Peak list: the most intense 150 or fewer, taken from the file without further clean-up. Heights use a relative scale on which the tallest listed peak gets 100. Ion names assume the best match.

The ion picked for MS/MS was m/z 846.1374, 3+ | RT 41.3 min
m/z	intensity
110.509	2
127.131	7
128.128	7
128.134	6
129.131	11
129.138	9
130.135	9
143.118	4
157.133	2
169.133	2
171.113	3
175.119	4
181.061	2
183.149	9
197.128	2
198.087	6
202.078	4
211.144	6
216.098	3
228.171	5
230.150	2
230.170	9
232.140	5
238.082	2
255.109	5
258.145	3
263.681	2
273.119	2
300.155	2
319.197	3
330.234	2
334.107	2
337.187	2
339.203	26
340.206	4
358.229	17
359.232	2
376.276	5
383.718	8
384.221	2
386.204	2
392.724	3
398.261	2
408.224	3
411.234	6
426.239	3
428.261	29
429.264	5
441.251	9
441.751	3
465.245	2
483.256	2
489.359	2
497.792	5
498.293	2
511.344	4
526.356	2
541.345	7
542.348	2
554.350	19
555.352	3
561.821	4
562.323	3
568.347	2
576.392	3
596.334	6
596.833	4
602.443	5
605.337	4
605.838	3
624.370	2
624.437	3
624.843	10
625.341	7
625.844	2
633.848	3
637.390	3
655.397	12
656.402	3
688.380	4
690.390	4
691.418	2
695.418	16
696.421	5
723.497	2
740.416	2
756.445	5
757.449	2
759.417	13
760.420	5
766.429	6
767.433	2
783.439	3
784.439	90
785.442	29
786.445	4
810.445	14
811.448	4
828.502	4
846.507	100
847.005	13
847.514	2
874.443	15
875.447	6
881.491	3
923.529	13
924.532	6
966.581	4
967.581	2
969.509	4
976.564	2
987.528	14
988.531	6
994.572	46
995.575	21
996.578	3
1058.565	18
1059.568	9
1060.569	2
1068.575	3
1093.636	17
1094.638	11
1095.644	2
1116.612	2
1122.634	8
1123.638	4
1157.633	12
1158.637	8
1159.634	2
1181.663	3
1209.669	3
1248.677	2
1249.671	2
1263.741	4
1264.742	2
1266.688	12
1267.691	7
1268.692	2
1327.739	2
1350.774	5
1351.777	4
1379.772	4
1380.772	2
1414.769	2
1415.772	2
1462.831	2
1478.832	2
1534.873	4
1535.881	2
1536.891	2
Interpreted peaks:
- 175.119: y1
- 232.140: y2
- 428.261: y4
- 541.345: y5
- 688.380: y6
- 759.417: y7
- 874.443: y8
- 987.528: y9
- 1058.565: y10
- 1157.633: y11
- 1327.739: y13
- 1414.769: y14
- 358.229: b1
- 554.350: b3
- 655.397: b4
- 784.439: b5
- 881.491: b6
- 994.572: b7
- 1122.634: b8
- 1209.669: b9
- 1266.688: b10
- 1379.772: b11
- 1478.832: b12
- 411.234: y4-17
- 695.418: y7-64
- 810.445: y8-64
- 923.529: y9-64
- 969.509: y9-18
- 1093.636: y11-64
- 1263.741: y13-64
- 1350.774: y14-64
- 637.390: b4-18
- 766.429: b5-18
- 976.564: b7-18
- 1248.677: b10-18
- 1249.671: b10-17
- 330.234: a1
- 526.356: a3
- 756.445: a5
- 966.581: a7
- 1094.638: a8
- 1351.777: a11
- 143.118: internal-GI-28
- 169.133: internal-PV-28
- 171.113: internal-GI
- 183.149: internal-PL-28
- 197.128: internal-PV
- 198.087: internal-QS-18
- 211.144: internal-PL
- 216.098: internal-QS
- 255.109: internal-QSG-18
- 258.145: internal-SGI
- 273.119: internal-QSG
- 300.155: internal-AID
- 334.107: internal-DAM(+15.99)
- 339.203: internal-PLQ
- 386.204: internal-LQSG
- 483.256: internal-PLQSG
- 230.170: whole tag
- 127.131: reporter ion
- 128.128: reporter ion
- 128.134: reporter ion
- 129.131: reporter ion
- 129.138: reporter ion
- 130.135: reporter ion
- 340.206: internal-PLQ 13C
- 359.232: b1 13C
- 429.264: y4 13C
- 542.348: y5 13C
- 555.352: b3 13C
- 656.402: b4 13C
- 696.421: y7-64 13C
- 757.449: a5 13C
- 760.420: y7 13C
- 767.433: b5-18 13C
- 785.442: b5 13C
- 786.445: b5 13C2
- 811.448: y8-64 13C
- 875.447: y8 13C
- 924.532: y9-64 13C
- 967.581: a7 13C
- 988.531: y9 13C
- 995.575: b7 13C
- 996.578: b7 13C2
- 1059.568: y10 13C
- 1060.569: y10 13C2
- 1095.644: a8 13C
- 1123.638: b8 13C
- 1158.637: y11 13C
- 1159.634: y11 13C2
- 1264.742: y13-64 13C
- 1267.691: b10 13C
- 1268.692: b10 13C2
- 1380.772: b11 13C
- 1415.772: y14 13C
Proposed sequence: (+229.16)-QPVTEPLQSGIVAIDAM(+15.99)IPVGR
Assignment confidence: very likely
Also possible: (+229.16)-QPVTEPLQSGIVAIDSMIPVGR [long shot]
Modified residues: a TMT 6/10/11-plex tag on the N-terminus and oxidation on M17
Elemental formula: C109[13C]4H191N28[15N]O34S
Error: -1.2 ppm
Matched intensity: 72%
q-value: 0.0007
Source protein: ATP synthase subunit alpha (atpA, A0A411DI82)
Neutral mass: 2535.390 Da

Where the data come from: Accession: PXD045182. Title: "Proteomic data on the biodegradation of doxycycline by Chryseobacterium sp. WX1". Organism of origin: Chryseobacterium sp. P567. Protease used: trypsin. Spectra were acquired by HCD fragmentation; the instrument was Orbitrap Exploris 480.